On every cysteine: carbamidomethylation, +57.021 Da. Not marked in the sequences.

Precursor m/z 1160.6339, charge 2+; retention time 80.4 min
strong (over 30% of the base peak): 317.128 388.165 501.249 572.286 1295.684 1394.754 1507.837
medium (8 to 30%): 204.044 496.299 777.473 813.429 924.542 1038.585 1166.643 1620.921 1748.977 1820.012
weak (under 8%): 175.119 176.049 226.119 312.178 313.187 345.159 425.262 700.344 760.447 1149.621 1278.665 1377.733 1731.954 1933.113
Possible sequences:
1. (carb)-CIALAQLLVEQNFPAIAIHR (99%)
PTMs: carbamylation on the N-terminus
Chemical formula: C104H170N30O28S
Error: +0.5 ppm
Explained intensity: 98%
Bond coverage: 17 of 19
Protein match: Spliceosome RNA helicase DDX39B (DDX39B, Q13838)
Species: Homo sapiens
Precursor neutral mass: 2319.253 Da
Annotation:
175.119	y1
176.049	a1
204.044	b1
312.178	y2
313.187	LAQ internal
317.128	b2
388.165	b3
425.262	y3
496.299	y4
501.249	b4
572.286	b5
700.344	b6
760.447	y7-NH3
777.473	y7
813.429	b7
924.542	y8
1038.585	y9
1149.621	y10-NH3
1166.643	y10
1278.665	y11-NH3
1295.684	y11
1377.733	y12-NH3
1394.754	y12
1507.837	y13
1620.921	y14
1731.954	y15-NH3
1748.977	y15
1820.012	y16
1933.113	y17

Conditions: The origin of the sample is Homo sapiens. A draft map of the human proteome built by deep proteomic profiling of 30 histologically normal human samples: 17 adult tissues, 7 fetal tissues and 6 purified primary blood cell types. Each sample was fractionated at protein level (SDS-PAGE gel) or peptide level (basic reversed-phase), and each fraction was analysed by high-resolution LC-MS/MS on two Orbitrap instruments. Recorded for this sample: clinical group: histologically normal; time: adult; material: CD4+ T cells; extract: basic reversed-phase peptide fractionation; method: basic reversed-phase fractionation, LTQ Orbitrap Elite; fraction: 03. Protein cleavage by trypsin. The technique used to fragment the peptides was HCD.